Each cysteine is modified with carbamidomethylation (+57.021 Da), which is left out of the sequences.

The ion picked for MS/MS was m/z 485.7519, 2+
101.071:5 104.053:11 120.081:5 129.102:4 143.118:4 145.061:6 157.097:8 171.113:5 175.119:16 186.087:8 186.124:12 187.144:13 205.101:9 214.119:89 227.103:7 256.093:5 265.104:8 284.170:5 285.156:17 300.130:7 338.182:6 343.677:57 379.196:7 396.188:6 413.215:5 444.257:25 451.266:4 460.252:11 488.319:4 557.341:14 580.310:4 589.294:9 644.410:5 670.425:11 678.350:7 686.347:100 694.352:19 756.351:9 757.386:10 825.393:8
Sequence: [Carbamyl]-GLAPEVADR
ID confidence: very high
Modified residues: carbamylation on the N-terminus
Precursor mass error: +1.3 ppm
Share of listed intensity explained: 61%
Cleavages seen: 5 of 8
Measured neutral mass: 969.489 Da
Order not fixed by the main ion series: G1-L2, V6-D8
Interpreted peaks:
y(6): 686.35
b(2): 214.12
y(6)²⁺: 343.68
b(3): 285.16
y(1): 175.12
a(2): 186.12
y(4): 460.25
y(7): 757.39
y(5): 589.29
y(7)²⁺: 379.20
int. PE: 227.10
int. VA: 171.11
int. VA-CO: 143.12

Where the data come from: Sampled organism(s): Homo sapiens. Conditions of this sample: material: cells; strain: 143B.TK- and its rho0 derivative (mixed); method: SILAC labelling, Q Exactive; silac mix: rho0 cells versus parental 143B.TK- cells. Digestion enzyme: trypsin. The fragmentation method was HCD.